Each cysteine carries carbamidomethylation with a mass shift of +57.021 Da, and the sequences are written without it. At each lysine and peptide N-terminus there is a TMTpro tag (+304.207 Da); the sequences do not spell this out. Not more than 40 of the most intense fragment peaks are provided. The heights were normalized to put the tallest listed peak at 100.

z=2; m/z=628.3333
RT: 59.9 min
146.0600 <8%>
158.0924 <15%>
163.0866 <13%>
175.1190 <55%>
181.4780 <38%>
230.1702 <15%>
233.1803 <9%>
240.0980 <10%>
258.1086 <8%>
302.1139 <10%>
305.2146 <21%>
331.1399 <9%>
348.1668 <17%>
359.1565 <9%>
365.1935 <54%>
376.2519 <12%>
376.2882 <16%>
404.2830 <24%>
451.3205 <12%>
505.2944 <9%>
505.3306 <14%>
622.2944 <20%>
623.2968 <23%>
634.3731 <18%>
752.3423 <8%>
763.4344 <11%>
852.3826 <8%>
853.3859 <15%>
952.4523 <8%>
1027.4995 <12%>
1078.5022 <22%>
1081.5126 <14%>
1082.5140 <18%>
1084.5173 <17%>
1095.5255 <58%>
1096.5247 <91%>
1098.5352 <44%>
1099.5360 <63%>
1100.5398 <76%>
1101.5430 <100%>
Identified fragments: 175.1190 y1+ | 365.1935 y2+ | 622.2944 y4+ | 852.3826 y6+ | 404.2830 b1+ | 505.3306 b2+ | 634.3731 b3+ | 158.0924 y1-NH3+ | 348.1668 y2-NH3+ | 376.2882 a1+ | 359.1565 int. TEQ | 305.2146 whole tag
Interpretation: VTEQEW[+3.9949]R
ID confidence: 0.90
Next best: none close
Modified residues: oxidation to kynurenine on W6; Formula: C48[13C]7H87N13[15N]2O18; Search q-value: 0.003; Order not shown by the fragments: Q4-E5

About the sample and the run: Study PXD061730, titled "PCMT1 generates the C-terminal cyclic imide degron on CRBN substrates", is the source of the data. The study's record names Homo sapiens and Mus musculus. The digesting enzyme was trypsin. Acquisition: HCD on Orbitrap Eclipse.